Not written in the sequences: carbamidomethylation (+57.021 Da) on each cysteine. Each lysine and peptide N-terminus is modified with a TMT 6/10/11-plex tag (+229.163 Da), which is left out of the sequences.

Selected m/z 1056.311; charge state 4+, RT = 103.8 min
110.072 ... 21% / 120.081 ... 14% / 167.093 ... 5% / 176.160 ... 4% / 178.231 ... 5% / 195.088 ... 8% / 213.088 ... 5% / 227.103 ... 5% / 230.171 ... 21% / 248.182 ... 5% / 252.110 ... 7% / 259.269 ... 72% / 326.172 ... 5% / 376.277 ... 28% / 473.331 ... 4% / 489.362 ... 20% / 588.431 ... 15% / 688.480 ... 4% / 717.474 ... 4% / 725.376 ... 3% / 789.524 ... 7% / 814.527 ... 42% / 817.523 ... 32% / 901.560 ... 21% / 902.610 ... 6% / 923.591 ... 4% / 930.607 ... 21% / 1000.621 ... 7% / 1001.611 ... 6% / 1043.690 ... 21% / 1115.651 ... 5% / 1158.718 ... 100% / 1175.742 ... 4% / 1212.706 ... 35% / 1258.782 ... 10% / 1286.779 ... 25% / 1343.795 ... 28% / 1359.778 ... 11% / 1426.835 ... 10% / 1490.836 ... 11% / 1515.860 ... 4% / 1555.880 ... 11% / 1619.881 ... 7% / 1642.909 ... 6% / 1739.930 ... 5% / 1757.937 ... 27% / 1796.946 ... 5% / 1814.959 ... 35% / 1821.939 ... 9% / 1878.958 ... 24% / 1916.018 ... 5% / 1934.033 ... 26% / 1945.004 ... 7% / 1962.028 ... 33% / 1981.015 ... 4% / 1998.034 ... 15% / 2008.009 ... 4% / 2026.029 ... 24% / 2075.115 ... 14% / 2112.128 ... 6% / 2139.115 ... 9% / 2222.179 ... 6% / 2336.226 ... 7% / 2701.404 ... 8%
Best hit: TKEILDQGM[Oxidation]ESDGFIFNLGHGVFPDVSPEVLK, firm, 99%
Mods: oxidation on M9
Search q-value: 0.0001
Protein's organism: Bacillus subtilis
Measured neutral mass: 4221.215 Da
Stretches of unproven order: T1-K2, S11-D12, F16-H20, G21-V22
Assigned peaks:
1158.718	b6
814.527	y5
1212.706	y9
1814.959	b13-CH4SO
1962.028	b14-CH4SO
817.523	b3
1343.795	b8
376.277	y1
1757.937	b12-CH4SO
1286.779	b7
2026.029	b14
1878.958	b13
230.171	cleaved tag
930.607	b4
1043.690	b5
110.072	imm(H)
901.560	y6
489.362	y2
588.431	y3
1998.034	a14
2075.115	b15-CH4SO
120.081	imm(F)
1359.778	y10
1555.880	b10-CH4SO
1490.836	b9
1426.835	b9-CH4SO
1258.782	a7
1821.939	b12
2139.115	b15
195.088	int GH
1000.621	y7
2336.226	b17-CH4SO
1619.881	b10
789.524	a3
252.110	int GHG
2222.179	b16-CH4SO
902.610	a4
1642.909	b11-CH4SO
167.093	int GH-CO
213.088	int PD
227.103	int PE
1115.651	y8
326.172	int PEV
1515.860	y12
717.474	y4
688.480	b2
2008.009	b14-H2O

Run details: The sample was sourced from Bacillus subtilis PY79. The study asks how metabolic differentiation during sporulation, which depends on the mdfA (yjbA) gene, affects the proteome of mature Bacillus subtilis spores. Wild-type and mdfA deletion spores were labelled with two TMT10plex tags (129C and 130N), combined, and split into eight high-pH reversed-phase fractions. Recorded for this sample: strain: PY79; material: mature spores; extract: high pH reversed-phase peptide fraction; fraction: 5. For digestion, trypsin was used. Which instrument? Orbitrap Fusion.